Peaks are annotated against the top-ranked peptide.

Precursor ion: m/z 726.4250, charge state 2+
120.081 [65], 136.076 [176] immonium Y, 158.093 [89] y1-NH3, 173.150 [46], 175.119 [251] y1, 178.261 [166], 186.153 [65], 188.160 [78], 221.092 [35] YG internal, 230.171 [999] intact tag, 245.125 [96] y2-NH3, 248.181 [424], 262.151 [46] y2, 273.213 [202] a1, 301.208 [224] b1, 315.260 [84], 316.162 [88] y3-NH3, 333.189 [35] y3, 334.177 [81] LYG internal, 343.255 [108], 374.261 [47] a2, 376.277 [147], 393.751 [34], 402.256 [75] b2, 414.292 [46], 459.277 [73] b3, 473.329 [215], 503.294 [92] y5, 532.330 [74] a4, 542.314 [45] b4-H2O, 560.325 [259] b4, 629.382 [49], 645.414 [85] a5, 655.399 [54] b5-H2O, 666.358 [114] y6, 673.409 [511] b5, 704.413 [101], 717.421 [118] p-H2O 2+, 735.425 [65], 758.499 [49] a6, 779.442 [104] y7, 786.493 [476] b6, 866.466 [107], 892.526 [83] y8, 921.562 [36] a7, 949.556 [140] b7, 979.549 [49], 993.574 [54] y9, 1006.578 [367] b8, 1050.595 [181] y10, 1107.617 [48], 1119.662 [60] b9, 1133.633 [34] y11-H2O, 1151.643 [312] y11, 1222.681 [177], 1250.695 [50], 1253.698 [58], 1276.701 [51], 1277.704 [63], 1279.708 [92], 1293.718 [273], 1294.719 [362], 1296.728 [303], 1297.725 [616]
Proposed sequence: (tmt)-ATGTLLYGLASR (prob. 99%)
PTMs: a TMT 6/10/11-plex tag on the N-terminus
Formula: C62[13C]4H111N16[15N]O19
Share of listed intensity explained: 59%
Backbone bonds with an ion: 11 of 11
Observed mass: 1450.835 Da
Residues the ladder does not order: none

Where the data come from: Source organism: Cricetulus griseus. Sample details: tmt channels: CHO-K1-IgG cells, CHL-YN-IgG cells, lung tissue (triplicates); fraction: 24. For digestion, trypsin was used. Instrument = Orbitrap Fusion Lumos; fragmentation = HCD.